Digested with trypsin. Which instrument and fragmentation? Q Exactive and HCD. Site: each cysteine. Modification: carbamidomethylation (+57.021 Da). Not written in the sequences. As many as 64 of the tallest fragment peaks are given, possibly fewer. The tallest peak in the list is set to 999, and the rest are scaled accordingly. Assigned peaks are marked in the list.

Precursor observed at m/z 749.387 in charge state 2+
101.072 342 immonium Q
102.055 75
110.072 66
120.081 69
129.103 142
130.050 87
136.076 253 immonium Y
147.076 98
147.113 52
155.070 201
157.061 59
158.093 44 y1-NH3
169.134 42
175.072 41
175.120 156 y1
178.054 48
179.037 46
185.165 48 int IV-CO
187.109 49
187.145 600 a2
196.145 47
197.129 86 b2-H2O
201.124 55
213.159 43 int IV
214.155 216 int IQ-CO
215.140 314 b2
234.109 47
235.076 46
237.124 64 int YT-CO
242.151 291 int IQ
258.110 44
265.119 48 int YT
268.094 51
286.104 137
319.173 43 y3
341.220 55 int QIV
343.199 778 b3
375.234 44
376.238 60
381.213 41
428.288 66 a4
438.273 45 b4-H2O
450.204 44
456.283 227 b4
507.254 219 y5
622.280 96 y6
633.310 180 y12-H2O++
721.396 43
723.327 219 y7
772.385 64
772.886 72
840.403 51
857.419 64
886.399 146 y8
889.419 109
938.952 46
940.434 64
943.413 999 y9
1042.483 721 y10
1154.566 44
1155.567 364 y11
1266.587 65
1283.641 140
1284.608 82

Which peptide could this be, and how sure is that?
TIQIVGYTDSTGSR (99%)

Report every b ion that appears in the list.
b2, b3 and b4.